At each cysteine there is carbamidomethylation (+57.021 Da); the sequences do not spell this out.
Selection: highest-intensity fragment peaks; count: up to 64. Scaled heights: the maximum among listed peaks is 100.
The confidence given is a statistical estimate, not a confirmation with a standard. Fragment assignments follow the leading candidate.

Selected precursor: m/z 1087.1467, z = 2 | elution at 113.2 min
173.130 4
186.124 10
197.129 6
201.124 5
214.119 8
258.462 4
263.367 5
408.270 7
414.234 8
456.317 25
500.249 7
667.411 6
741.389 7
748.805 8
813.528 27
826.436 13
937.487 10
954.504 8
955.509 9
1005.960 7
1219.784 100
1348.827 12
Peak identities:
| m/z | ion |
|---|---|
| 456.317 | y4 |
| 813.528 | y7 |
| 1219.784 | y11 |
| 214.119 | b2 |
| 414.234 | b4 |
| 826.436 | b8 |
| 954.504 | b9 |
| 937.487 | b9-NH3 |
| 186.124 | a2 |
| 173.130 | LS-CO internal |
| 197.129 | PV internal |
| 201.124 | LS internal |
| 955.509 | b9 isotope |
Potential peptides:
  NVLSGQNLQPPVIPLFPVIK - 90%
Chemical formula: C103H169N25O26; Theoretical neutral mass: 2172.2671 Da; Precursor error: +5.4 ppm; Explained intensity: 79%; Cleavages seen: 6 of 19; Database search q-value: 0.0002; From protein: Rap guanine nucleotide exchange factor 2 (Rapgef2, Q8CHG7); Position in protein: 855-874; Taxon: Mus musculus; Measured neutral mass: 2172.279 Da; Order taken from the database: N1-V2, L3-S4, G5-L8, P10-I13, P14-F16, P17-K20

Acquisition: This one is from Mus musculus. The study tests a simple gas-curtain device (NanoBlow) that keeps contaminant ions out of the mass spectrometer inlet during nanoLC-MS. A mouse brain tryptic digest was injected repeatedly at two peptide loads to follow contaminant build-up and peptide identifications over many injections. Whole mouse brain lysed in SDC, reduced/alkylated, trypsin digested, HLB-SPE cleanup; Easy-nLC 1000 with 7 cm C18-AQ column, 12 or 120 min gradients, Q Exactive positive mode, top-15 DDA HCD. Experimental condition: material: brain tryptic digest; dose: 100 ng peptide injected. enzyme=trypsin. Tandem mass spectra were obtained on Q Exactive by means of HCD fragmentation.